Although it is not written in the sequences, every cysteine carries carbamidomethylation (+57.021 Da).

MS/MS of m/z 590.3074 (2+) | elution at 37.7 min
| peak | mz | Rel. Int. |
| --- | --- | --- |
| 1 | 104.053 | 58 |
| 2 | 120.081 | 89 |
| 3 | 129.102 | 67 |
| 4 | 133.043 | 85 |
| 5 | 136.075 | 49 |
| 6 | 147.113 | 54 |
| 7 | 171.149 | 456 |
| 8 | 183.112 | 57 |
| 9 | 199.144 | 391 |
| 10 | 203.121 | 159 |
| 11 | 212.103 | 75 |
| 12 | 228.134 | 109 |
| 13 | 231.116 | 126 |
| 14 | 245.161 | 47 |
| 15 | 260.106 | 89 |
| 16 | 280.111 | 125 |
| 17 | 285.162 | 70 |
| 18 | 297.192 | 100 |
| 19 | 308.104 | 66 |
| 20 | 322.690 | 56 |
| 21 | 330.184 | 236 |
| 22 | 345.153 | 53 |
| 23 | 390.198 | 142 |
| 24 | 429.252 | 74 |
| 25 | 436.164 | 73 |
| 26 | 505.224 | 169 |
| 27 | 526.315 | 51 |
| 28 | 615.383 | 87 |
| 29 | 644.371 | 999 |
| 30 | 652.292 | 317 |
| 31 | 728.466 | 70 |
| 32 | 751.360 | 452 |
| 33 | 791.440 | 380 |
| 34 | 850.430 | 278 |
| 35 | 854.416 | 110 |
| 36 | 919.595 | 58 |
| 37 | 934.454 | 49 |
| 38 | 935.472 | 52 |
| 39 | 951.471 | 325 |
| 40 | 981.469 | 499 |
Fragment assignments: 147.113 -> y1, 390.198 -> y3, 505.224 -> y4, 652.292 -> y5, 751.360 -> y6, 850.430 -> y7, 981.469 -> y8, 199.144 -> b2, 330.184 -> b3, 429.252 -> b4, 129.102 -> y1-H2O, 171.149 -> a2, 203.121 -> VM-CO internal, 231.116 -> VM internal, 104.053 -> immonium M, 120.081 -> immonium F
Suggested sequence: VVMVVFDNEK [0.99]
Formula: C53H86N12O16S | Mass error: -0.3 ppm | Share of listed intensity explained: 52% | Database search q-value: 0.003 | Cleavage: one end was not made by the enzyme | Order taken from the database: N8-E9

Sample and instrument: Instrument = Orbitrap Fusion ETD; fragmentation = HCD. These are synthetic peptides, not a digest.